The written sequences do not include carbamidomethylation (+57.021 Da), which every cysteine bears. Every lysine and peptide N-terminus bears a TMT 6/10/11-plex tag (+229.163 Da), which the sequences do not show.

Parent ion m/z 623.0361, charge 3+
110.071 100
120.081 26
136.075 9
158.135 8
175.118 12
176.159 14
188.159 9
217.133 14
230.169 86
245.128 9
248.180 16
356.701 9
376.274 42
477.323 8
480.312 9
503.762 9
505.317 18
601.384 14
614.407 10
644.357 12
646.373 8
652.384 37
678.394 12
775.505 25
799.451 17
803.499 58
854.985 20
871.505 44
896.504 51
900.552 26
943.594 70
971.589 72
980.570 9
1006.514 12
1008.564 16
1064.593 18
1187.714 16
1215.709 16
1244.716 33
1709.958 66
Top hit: SKEPAPFFEK - secure
Theoretical neutral mass: 1866.0860 Da; Precursor error: +0.3 ppm; Share of listed intensity explained: 55%; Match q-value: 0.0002; Precursor neutral mass: 1866.086 Da
Fragment matches: 376.27 y1; 505.32 y2; 652.38 y3; 799.45 y4; 896.50 y5; 1064.59 y7; 803.50 b3; 900.55 b4; 971.59 b5; 1215.71 b7; 775.51 a3; 943.59 a5; 1187.71 a7; 120.08 imm. F; 230.17 whole tag

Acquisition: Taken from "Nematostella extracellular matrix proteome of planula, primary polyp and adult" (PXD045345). The biological material was derived from Nematostella vectensis. Sample conditions: material: decellularized mesoglea (extracellular matrix). enzyme=trypsin. Source instrument: Q Exactive.